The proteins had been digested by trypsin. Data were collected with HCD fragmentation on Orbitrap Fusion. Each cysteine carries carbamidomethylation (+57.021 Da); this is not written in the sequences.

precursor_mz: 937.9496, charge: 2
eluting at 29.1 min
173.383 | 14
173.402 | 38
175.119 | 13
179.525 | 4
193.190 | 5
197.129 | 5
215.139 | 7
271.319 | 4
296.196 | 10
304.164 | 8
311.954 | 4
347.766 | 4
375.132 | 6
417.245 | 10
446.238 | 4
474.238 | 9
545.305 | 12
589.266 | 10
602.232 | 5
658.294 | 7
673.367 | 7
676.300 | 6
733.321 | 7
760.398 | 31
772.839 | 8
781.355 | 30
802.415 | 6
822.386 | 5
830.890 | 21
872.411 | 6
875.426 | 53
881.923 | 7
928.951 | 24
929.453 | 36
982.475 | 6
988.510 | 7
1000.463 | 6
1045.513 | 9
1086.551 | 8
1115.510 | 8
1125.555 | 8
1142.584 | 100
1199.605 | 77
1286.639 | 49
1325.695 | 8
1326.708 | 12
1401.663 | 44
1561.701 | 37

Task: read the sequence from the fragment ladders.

The precursor, m/z 937.9496 with charge state 2+, has neutral mass 1873.885 Da.

Beginning at water plus a proton (19.018), read the y ions from the C-terminus:
y1 175.119: +156.101 = R
y2 304.164: +129.045 = E
y3 417.245: +113.081 = L/I
y4 545.305: +128.060 = Q
y5 673.367: +128.062 = Q
y6 760.398: +87.031 = S
y7 875.426: +115.028 = D
y8 988.510: +113.084 = L/I
y10 1142.584: +154.074 = a gap that may be G + P (this step gives no order)
y11 1199.605: +57.021 = G
y12 1286.639: +87.034 = S
y13 1401.663: +115.024 = D
y14 1561.701: +160.038 = C(+57.02)
Last y ion to whole peptide (MH+): 313.19 = residues not identified by this step

b series, reading in from the N-terminus, initial value a proton (1.007):
b2 215.139: +214.132 = a gap that may be L/I + T (this step gives no order)
b4 474.238: +259.099 = a gap that may be C(+57.02) + V, or M + Q (this step gives no order)
b5 589.266: +115.028 = D
b6 676.300: +87.034 = S
b7 733.321: +57.021 = G
b? 1115.510: +382.189 = residues not identified by this step

Given the precursor mass, the b ion at 215.139 and the y ion at 1561.701 break bonds that are 99.06 apart: V

Result: (214.132 Da)VCDSG(154.074 Da)LDSQQLER, incomplete where a mass is shown. L is written for L/I.

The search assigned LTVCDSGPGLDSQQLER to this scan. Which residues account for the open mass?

214.132 = LT (calculated 214.132)
154.074 = PG (calculated 154.074)
The whole peptide comes to 1873.884 Da, against 1873.885 measured.

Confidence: confident
Fragment annotation: {"y1": 175.119, "y2": 304.164, "y3": 417.245, "y4": 545.305, "y5": 673.367, "y6": 760.398, "y7": 875.426, "y8": 988.510, "y10": 1142.584, "y11": 1199.605, "y12": 1286.639, "y13": 1401.663, "y14": 1561.701, "y14^2": 781.355, "y15^2": 830.890, "b2": 215.139, "b4": 474.238, "b5": 589.266, "b6": 676.300, "b7": 733.321, "b11": 1115.510, "y10-NH3": 1125.555, "y14-NH3^2": 772.839, "y16-H2O^2": 872.411, "b2-H2O": 197.129, "b3-H2O": 296.196, "b6-H2O": 658.294, "b10-H2O": 982.475, "prec-H2O^2": 928.951, "VCD internal": 375.132, "prec-H2O^2 isotope": 929.453}